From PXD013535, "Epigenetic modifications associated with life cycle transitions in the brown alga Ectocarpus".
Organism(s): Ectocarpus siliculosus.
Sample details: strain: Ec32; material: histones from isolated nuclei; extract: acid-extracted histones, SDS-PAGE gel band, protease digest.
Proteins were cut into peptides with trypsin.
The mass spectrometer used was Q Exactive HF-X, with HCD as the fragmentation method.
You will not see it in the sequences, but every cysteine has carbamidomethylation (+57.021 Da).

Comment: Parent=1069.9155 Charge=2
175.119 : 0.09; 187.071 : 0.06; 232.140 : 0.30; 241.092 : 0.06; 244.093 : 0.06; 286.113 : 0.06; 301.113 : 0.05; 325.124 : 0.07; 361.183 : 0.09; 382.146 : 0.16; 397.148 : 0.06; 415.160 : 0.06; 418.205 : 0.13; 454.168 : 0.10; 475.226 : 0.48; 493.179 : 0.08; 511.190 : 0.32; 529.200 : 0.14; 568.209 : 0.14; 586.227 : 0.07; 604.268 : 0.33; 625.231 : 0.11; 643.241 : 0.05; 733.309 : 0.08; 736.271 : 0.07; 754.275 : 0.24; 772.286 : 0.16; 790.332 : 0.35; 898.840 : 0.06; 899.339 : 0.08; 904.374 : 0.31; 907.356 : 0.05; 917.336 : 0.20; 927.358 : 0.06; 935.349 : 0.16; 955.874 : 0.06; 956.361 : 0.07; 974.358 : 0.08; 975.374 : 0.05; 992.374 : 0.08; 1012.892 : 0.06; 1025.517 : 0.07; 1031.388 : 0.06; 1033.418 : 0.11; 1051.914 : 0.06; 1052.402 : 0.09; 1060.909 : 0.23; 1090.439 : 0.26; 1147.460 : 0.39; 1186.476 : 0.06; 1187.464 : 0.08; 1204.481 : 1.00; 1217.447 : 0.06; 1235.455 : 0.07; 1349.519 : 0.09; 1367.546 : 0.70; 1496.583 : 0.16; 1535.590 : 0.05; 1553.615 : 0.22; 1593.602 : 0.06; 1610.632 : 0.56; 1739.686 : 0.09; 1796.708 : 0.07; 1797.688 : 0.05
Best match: GGGGGGGEGGEYGGGENGEEGGEGR (prob. 0.99)
Mods: none; Theoretical neutral mass: 2137.8169 Da; Residues whose order the peaks leave open: none
Assigned peaks: y1 (175.119); internal GE (187.071); y2 (232.140); internal EN (244.093); b5 (286.113); internal GEN (301.113); b6-H2O (325.124); y3 (361.183); b7-H2O (382.146); y4 (418.205); y5 (475.226); b8-H2O (511.190); b8 (529.200); b9-H2O (568.209); b9 (586.227); y6 (604.268); b10-H2O (625.231); b10 (643.241); y7 (733.309); b11-H2O (754.275); b11 (772.286); y8 (790.332); y9 (904.374); a12 (907.356); b12-H2O (917.336); y20++ (927.358); b12 (935.349); y21++ (955.874); b13-H2O (974.358); y22-H2O++ (975.374); b13 (992.374); y23++ (1012.892); b14-H2O (1031.388); y10 (1033.418); parent-H2O++ (1060.909); y11 (1090.439); y12 (1147.460); y13-H2O (1186.476); y13-NH3 (1187.464); y13 (1204.481); b16-H2O (1217.447); b16 (1235.455); y14 (1367.546); y15 (1496.583); y16 (1553.615); y17-NH3 (1593.602); y17 (1610.632); y18 (1739.686); y19 (1796.708)